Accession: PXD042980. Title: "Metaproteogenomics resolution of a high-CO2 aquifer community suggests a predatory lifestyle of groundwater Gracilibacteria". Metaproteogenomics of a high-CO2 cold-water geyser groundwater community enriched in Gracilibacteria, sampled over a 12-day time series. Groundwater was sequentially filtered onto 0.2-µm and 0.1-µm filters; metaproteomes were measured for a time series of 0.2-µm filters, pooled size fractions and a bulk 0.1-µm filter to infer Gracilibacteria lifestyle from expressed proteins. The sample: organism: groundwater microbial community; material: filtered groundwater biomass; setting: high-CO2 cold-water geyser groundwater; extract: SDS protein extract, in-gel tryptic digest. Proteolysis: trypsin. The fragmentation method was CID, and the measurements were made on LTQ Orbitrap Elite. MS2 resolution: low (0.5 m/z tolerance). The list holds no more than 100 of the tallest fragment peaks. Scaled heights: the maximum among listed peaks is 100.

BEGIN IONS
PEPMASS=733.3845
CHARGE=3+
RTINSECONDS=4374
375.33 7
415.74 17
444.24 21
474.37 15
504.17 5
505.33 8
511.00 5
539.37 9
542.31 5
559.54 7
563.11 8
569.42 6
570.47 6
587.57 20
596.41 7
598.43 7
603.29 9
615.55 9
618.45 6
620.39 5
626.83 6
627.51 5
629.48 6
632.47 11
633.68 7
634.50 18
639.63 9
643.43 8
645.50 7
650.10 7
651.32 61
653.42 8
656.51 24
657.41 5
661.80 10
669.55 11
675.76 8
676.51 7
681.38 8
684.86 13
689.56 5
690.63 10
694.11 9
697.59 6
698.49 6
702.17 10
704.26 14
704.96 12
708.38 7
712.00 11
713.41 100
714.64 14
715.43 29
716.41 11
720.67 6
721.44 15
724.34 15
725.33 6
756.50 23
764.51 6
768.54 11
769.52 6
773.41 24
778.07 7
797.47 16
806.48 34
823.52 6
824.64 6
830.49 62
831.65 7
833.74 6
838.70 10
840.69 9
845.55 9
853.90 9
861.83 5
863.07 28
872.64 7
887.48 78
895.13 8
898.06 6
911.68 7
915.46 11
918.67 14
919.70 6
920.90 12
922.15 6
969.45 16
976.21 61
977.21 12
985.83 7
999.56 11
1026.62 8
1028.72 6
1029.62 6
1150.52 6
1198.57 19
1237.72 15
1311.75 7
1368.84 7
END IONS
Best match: IFNVLGEPVDNLGPVETEQK
Est. probability: 99%
Modifications: none | Formula: C98H156N24O33 | Mass error: +2.3 ppm | Bond coverage: 13 of 19
Ions assigned: 713.41 [y13^2], 887.48 [y8], 830.49 [y7], 806.48 [y15^2], 715.43 [y6-H2O], 863.07 [y16^2], 773.41 [b7], 756.50 [b7-NH3], 444.24 [y8^2], 587.57 [b5], 1198.57 [b11], 634.50 [y5], 415.74 [y7^2], 969.45 [b9 or y18^2], 474.37 [b4], 684.86 [b13^2], 716.41 [y6-H2O iso1], 838.70 [b16-H2O^2], 615.55 [y11^2], 505.33 [y4], 1026.62 [b19^2], 778.07 [y14^2], 1368.84 [b13], 831.65 [y7 iso1], 1311.75 [b12], 375.33 [b3], 898.06 [b17^2], 569.42 [b5-H2O]